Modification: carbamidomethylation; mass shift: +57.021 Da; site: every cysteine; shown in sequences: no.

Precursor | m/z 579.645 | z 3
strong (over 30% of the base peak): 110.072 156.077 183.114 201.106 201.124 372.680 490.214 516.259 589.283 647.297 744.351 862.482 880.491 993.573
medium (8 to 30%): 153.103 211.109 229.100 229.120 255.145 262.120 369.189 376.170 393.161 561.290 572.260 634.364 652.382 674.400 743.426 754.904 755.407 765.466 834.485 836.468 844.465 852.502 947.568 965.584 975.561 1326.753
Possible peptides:
#1 EVPRPLSTLPMFNVH (high)
Chemical formula: C79H125N21O21S; Calculated monoisotopic mass: 1735.9080 Da; Share of listed intensity explained: 82%; Measured neutral mass: 1735.913 Da; Order taken from the database: E1-V2, P3-T8
Peaks accounted for: {"immonium H": 110.072, "y1": 156.077, "PM-CO internal": 201.106, "a2": 201.124, "b2-H2O": 211.109, "PM internal": 229.100, "b2": 229.120, "y2": 255.145, "FN internal": 262.120, "y3": 369.189, "y6++": 372.680, "PMF internal": 376.170, "MFN internal": 393.161, "PMFN internal": 490.214, "y4": 516.259, "PMFNV internal": 589.283, "y5": 647.297, "PRPLST internal": 652.382, "b6-H2O": 674.400, "y6": 744.351, "y13++": 754.904, "y13++ iso1": 755.407, "b8-H2O": 862.482, "b8": 880.491, "a9": 965.584, "b9-H2O": 975.561, "b9": 993.573}

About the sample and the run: The sample was prepared from Homo sapiens. MS/MS fragmentation: HCD.